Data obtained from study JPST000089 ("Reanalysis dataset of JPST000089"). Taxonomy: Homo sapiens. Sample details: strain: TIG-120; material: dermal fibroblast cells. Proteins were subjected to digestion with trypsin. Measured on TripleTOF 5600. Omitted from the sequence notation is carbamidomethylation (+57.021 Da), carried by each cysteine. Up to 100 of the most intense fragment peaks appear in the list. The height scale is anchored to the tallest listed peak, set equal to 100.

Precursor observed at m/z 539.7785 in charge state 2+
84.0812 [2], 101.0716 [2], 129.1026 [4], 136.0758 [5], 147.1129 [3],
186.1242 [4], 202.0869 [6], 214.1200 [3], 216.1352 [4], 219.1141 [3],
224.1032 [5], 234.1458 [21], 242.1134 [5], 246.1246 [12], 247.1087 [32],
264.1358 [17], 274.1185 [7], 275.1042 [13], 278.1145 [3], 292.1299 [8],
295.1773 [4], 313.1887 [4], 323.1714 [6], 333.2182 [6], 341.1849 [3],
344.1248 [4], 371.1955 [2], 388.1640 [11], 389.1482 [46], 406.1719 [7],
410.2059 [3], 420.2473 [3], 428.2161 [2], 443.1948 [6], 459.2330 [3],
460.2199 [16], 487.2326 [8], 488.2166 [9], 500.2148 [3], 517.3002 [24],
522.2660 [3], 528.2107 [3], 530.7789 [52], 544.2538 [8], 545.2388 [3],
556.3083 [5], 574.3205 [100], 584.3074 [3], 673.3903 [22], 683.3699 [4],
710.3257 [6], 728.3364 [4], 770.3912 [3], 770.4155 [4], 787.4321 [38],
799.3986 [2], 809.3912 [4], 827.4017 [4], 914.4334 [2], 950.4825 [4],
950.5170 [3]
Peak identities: 147.1129 -> y1, 234.1458 -> y2, 333.2182 -> y3, 420.2473 -> y4, 517.3002 -> y5, 574.3205 -> y6, 673.3903 -> y7, 787.4321 -> y8, 292.1299 -> b2, 406.1719 -> b3, 129.1026 -> y1-H2O, 216.1352 -> y2-H2O, 556.3083 -> y6-H2O, 274.1185 -> b2-H2O, 275.1042 -> b2-NH3, 388.1640 -> b3-H2O, 389.1482 -> b3-NH3, 487.2326 -> b4-H2O, 488.2166 -> b4-NH3, 544.2538 -> b5-H2O, 545.2388 -> b5-NH3, 728.3364 -> b7-H2O, 827.4017 -> b8-H2O, 914.4334 -> b9-H2O, 101.0716 -> a1, 264.1358 -> a2, 530.7789 -> precursor-H2O 2+, 186.1242 -> int. NV-CO, 214.1200 -> int. NV, 224.1032 -> int. GPS-H2O, 242.1134 -> int. GPS, 278.1145 -> int. YN, 341.1849 -> int. VGPS, 371.1955 -> int. PSVS, 84.0812 -> immonium K-NH3, 136.0758 -> immonium Y
Proposed peptide: QYNVGPSVSK
Estimated probability: 99%
Monoisotopic mass: 1077.5455 Da
Precursor error: -2.8 ppm
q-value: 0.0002
Protein match: Fibronectin (FN1, P02751)
Position in protein: 1041-1050
Taxon: Homo sapiens
Measured neutral mass: 1077.542 Da
Stretches of unproven order: Q1-Y2